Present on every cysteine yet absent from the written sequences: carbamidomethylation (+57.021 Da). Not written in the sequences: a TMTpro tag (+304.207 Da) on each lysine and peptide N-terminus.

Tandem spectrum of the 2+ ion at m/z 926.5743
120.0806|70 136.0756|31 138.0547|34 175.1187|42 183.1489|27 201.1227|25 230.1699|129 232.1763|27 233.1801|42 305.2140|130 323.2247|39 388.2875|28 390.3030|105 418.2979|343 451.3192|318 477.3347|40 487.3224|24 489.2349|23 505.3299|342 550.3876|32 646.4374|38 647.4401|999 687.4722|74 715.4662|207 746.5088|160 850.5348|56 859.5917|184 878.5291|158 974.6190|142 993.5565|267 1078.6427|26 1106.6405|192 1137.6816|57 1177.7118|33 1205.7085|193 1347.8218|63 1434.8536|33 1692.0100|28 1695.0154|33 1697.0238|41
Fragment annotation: 451.3192: y1 | 550.3876: y2 | 647.4401: y3 | 746.5088: y4 | 859.5917: y5 | 974.6190: y6 | 1137.6816: y7 | 1347.8218: y9 | 1434.8536: y10 | 418.2979: b1 | 505.3299: b2 | 715.4662: b4 | 878.5291: b5 | 993.5565: b6 | 1106.6405: b7 | 1205.7085: b8 | 487.3224: b2-H2O | 390.3030: a1 | 477.3347: a2 | 687.4722: a4 | 850.5348: a5 | 1078.6427: a7 | 1177.7118: a8 | 489.2349: int. PIYN[Deamidated] | 136.0756: Imm-Y | 305.2140: intact tag
Rank 1: LSPIYN[Deamidated]LVPVK, very high
Precursor mass error: -1.4 ppm | Bonds covered: 9 of 10 | Observed mass: 1851.134 Da | Order not shown by the fragments: P3-I4

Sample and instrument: Derived from Homo sapiens. Cleaved with trypsin. Instrument = Orbitrap Exploris 480; fragmentation = HCD.